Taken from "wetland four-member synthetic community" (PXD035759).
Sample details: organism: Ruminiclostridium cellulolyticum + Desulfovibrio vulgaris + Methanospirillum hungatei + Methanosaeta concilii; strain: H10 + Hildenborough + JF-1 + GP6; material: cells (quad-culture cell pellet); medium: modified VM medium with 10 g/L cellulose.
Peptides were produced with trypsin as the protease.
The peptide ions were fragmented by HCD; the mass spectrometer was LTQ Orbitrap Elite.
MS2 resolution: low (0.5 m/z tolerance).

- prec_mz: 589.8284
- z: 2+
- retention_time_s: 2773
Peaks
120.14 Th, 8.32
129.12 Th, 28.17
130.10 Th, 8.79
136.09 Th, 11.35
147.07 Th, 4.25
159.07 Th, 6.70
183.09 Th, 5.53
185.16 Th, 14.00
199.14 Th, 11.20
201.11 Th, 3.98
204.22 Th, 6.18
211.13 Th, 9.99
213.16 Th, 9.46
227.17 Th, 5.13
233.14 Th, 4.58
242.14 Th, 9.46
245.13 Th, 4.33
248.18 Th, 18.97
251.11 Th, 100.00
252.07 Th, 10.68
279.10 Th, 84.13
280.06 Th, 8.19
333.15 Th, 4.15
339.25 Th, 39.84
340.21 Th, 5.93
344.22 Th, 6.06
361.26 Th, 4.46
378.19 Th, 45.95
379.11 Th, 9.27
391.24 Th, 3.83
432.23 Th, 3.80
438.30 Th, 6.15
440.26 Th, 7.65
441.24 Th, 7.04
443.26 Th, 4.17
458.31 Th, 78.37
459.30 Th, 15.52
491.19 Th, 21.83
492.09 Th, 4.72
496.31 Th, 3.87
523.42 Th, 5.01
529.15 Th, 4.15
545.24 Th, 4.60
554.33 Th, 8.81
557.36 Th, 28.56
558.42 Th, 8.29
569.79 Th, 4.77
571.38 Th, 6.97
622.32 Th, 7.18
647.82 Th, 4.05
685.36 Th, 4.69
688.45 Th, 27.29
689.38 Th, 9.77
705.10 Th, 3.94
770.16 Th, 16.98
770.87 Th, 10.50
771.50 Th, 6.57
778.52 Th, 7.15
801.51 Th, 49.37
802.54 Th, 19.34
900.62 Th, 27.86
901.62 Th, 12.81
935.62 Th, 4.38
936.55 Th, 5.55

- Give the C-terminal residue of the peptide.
  It is threonine (T).

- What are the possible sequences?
  1. DYVLMVPLKT | 99%

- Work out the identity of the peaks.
  120.14 y1, 248.18 y2, 361.26 y3, 458.31 y4, 557.36 y5, 688.45 y6, 801.51 y7, 900.62 y8, 279.10 b2, 378.19 b3, 491.19 b4, 622.32 b5, 344.22 y3-NH3, 440.26 y4-H2O, 251.11 a2, 136.09 immonium Y, 379.11 b3 isotope, 459.30 y4 isotope, 492.09 b4 isotope, 558.42 y5 isotope, 689.38 y6 isotope, 802.54 y7 isotope, 901.62 y8 isotope

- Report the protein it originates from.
  Copper amine oxidase domain protein (Ccel_1942, B8I3E7, Ruminiclostridium cellulolyticum), residues 272 to 281.

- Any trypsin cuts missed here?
  missed=1; after K9.

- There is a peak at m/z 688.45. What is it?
  The ion observed at m/z 688.45 is y6. It represents the last 6 residues (MVPLKT), charge 1+.

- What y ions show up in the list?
  y1, y2, y3, y4, y5, y6, y7 and y8.